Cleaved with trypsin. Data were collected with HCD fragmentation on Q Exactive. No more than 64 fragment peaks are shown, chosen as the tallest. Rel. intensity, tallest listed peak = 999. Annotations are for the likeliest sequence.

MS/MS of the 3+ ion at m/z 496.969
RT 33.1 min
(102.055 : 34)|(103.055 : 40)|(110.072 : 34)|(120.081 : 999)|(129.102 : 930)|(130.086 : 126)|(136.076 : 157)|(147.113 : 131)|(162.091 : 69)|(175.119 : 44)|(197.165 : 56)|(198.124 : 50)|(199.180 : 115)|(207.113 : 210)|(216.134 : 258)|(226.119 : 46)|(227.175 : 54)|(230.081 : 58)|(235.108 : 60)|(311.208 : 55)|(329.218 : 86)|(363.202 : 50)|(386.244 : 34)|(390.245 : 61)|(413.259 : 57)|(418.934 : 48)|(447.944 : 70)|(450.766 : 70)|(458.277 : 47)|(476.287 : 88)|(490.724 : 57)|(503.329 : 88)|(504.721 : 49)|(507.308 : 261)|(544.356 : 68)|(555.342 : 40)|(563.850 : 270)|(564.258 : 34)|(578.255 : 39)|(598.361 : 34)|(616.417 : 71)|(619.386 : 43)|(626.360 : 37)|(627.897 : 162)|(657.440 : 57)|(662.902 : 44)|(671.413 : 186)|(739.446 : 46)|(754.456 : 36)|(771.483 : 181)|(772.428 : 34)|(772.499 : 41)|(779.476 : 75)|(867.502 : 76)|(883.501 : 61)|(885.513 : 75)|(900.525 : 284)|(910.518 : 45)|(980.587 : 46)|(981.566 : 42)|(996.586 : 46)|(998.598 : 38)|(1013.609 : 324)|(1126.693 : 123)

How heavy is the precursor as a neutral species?
It is 1487.885 Da, since (m/z − 1.00728) × 3 gives that value.

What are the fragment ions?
{"immonium E": 102.055, "immonium F": 120.081, "y1-H2O": 129.102, "y1-NH3": 130.086, "y1": 147.113, "internal SK-H2O": 198.124, "internal IL-CO": 199.180, "a2": 207.113, "internal SK": 216.134, "internal IL": 227.175, "b2": 235.108, "internal SKI-H2O": 311.208, "internal SKI": 329.218, "b3": 363.202, "y6²⁺": 386.244, "y10³⁺": 418.934, "y11³⁺": 447.944, "y7²⁺": 450.766, "b4-H2O": 458.277, "b4": 476.287, "y8²⁺": 507.308, "y4": 544.356, "y9-NH3²⁺": 555.342, "y9²⁺": 563.850, "y10-NH3²⁺": 619.386, "y10²⁺": 627.897, "y5": 657.440, "y11²⁺": 671.413, "y6-NH3": 754.456, "y6": 771.483, "y7-NH3": 883.501, "y7": 900.525, "y8-NH3": 996.586, "y8": 1013.609, "y9": 1126.693}

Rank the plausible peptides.
FSKILENLRLQK
Reliability: firm, 99%